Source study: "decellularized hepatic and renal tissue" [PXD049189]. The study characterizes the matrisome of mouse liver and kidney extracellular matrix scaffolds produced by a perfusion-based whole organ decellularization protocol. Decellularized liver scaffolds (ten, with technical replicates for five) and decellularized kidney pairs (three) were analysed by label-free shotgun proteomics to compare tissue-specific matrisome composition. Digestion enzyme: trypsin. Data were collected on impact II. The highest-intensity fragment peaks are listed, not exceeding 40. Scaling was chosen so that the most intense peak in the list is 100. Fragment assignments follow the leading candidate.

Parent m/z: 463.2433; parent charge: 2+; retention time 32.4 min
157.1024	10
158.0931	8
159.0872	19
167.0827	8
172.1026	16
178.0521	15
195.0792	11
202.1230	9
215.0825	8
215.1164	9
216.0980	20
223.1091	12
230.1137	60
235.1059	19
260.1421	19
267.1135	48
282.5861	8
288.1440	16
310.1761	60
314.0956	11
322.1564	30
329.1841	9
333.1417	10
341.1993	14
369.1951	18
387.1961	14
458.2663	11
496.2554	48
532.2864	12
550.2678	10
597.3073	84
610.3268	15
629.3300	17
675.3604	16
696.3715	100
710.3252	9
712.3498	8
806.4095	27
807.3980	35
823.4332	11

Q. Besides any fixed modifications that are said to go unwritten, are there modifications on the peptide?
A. No, nothing to report.

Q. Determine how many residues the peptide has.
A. Peptide length = 7 residues.

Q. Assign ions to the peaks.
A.
b2	230.1137
y2	310.1761
b3	329.1841
y3	496.2554
internal-VTWY	550.2678
y4	597.3073
y5	696.3715
y6-NH3	807.3980

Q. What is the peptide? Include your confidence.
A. TQVTWYK
Reliability: fairly confident, 90%
Also possible: none close

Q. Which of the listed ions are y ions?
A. y2, y3, y4 and y5.